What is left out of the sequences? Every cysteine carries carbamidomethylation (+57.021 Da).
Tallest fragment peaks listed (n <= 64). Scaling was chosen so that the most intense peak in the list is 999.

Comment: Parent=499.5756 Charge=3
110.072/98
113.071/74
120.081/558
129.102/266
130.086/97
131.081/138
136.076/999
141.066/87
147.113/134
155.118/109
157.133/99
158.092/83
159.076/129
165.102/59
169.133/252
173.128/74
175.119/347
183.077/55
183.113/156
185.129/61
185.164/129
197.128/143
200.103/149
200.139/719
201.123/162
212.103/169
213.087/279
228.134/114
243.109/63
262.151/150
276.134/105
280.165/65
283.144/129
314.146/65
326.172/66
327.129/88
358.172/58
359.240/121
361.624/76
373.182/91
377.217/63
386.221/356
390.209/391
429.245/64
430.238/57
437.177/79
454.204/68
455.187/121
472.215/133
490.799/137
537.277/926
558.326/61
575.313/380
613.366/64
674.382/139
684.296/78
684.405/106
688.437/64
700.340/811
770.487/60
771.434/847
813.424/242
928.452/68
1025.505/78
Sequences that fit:
1) GTAQNPDIYFQSR (0.99)
PTMs: none; Formula: C65H97N19O22; Calculated monoisotopic mass: 1495.7056 Da; Error: -0.4 ppm; Intensity explained: 54%; Backbone bonds with an ion: 10 of 12; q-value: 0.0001; Observed mass: 1495.705 Da
Peak identities:
120.08: imm. F
131.08: a2
136.08: imm. Y
141.07: b2-H2O
158.09: y1-NH3
159.08: b2
175.12: y1
200.10: int. AQ
212.10: b3-H2O
213.09: int. PD
243.11: int. QN
262.15: y2
276.13: int. FQ
314.15: int. AQN
326.17: int. PDI
327.13: int. NPD
358.17: b4
373.18: y3-NH3
390.21: y3
454.20: b5-H2O
455.19: b5-NH3
472.22: b5
537.28: y4
684.30: b7
700.34: y5
813.42: y6
928.45: y7
1025.51: y8
Probably co-isolated: NLPVTDALR (2+, m/z 499.78): b2 228.13, y3 359.24, y5 575.31, y6 674.38, y7 771.43

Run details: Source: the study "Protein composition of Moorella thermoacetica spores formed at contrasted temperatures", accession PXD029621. Species sampled: Moorella thermoacetica ATCC 39073. Conditions of this sample: strain: ATCC 39073; material: spores; treatment: sporulation at 55 °C; medium: meat liver agar; extract: total spore protein extract. The protein sample was treated with trypsin for digestion. Instrument: Exactive Plus, HCD.